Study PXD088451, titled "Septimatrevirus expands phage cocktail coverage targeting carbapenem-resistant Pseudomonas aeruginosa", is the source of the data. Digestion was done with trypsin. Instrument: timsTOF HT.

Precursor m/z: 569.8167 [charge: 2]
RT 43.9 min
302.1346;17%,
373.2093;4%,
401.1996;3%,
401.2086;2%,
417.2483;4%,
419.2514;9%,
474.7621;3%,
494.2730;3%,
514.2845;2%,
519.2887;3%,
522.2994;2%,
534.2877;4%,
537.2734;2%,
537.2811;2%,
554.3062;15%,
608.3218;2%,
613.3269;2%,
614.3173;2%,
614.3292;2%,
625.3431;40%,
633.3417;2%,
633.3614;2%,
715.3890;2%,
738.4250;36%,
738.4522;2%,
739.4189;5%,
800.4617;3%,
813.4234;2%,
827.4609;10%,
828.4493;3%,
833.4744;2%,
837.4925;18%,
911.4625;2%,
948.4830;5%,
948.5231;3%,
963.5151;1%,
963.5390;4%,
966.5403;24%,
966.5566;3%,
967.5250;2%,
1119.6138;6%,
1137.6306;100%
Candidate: TAEVIAHLER
Reliability: high, 99%
Modified residues: none
Chemical formula: C49H83N15O16
Calculated monoisotopic mass: 1137.6142 Da
Mass error: +4.1 ppm
Bond coverage: 7 of 9
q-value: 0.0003
Residues the ladder does not order: L8-R10
Identified fragments:
302.1346;17% "b3",
373.2093;4% "a4",
401.1996;3% "b4",
401.2086;2% "?",
417.2483;4% "y3",
419.2514;9% "y7++",
474.7621;3% "y8-H2O++",
494.2730;3% "?",
514.2845;2% "b5",
519.2887;3% "y9++",
522.2994;2% "?",
534.2877;4% "?",
537.2734;2% "?",
537.2811;2% "y4-NH3",
554.3062;15% "y4",
608.3218;2% "y5-NH3",
613.3269;2% "?",
614.3173;2% "?",
614.3292;2% "?",
625.3431;40% "y5",
633.3417;2% "?",
633.3614;2% "?",
715.3890;2% "?",
738.4250;36% "y6",
738.4522;2% "?",
739.4189;5% "?",
800.4617;3% "?",
813.4234;2% "?",
827.4609;10% "?",
828.4493;3% "?",
833.4744;2% "?",
837.4925;18% "y7",
911.4625;2% "?",
948.4830;5% "?",
948.5231;3% "y8-H2O",
963.5151;1% "?",
963.5390;4% "?",
966.5403;24% "y8",
966.5566;3% "?",
967.5250;2% "?",
1119.6138;6% "?",
1137.6306;100% "?"